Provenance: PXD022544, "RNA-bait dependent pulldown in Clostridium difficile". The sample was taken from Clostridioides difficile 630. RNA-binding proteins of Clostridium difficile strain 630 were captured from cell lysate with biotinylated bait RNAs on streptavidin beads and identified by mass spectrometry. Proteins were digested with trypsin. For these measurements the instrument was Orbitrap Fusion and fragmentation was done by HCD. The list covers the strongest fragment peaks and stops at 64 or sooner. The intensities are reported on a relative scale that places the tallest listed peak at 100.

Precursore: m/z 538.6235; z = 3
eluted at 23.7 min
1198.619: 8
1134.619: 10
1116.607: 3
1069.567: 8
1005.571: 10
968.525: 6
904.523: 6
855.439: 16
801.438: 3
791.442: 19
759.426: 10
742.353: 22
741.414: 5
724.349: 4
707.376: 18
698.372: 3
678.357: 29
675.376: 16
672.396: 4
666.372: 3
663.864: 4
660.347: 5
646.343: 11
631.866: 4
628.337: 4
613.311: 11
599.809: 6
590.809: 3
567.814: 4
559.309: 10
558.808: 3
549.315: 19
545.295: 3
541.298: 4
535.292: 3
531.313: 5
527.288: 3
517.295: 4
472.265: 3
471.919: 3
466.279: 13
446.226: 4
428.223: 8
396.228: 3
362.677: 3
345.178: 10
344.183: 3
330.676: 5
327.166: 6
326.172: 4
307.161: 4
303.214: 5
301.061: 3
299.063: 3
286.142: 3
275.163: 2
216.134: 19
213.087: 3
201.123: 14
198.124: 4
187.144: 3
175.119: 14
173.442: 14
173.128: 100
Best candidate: SISKETLLEM[Oxidation]YKR 0.99
Modifications: oxidation on M10; Chemical formula: C70H120N18O23S; Precursor error: -0.5 ppm; Explained intensity: 86%; Bonds covered: 11 of 12; Species: Clostridioides difficile; Order taken from the database: S1-I2
Annotation:
a2: 173.13
y1: 175.12
internal SK-H2O: 198.12
b2: 201.12
internal SK: 216.13
y4-CH4SO++: 275.16
y2: 303.21
y4++: 307.16
internal ETL-H2O: 326.17
internal SKE-H2O: 327.17
internal ETL: 344.18
internal SKE: 345.18
y5-H2O++: 362.68
y6-CH4SO++: 396.23
y6++: 428.22
internal SKET: 446.23
y3: 466.28
y11+++: 471.92
a5: 517.30
b5-H2O: 527.29
y8++: 535.29
b5: 545.30
y4-CH4SO: 549.32
y9-CH4SO++: 567.81
y9-H2O++: 590.81
y9++: 599.81
y4: 613.31
b6-H2O: 628.34
b6: 646.34
y10++: 663.86
y11-CH4SO++: 675.38
y5-CH4SO: 678.36
y11-H2O++: 698.37
y11++: 707.38
y5-H2O: 724.35
b7-H2O: 741.41
y5: 742.35
b7: 759.43
y6-CH4SO: 791.44
y6: 855.44
y7-CH4SO: 904.52
y7: 968.53
y8-CH4SO: 1005.57
y8: 1069.57
y9-CH4SO: 1134.62
y9: 1198.62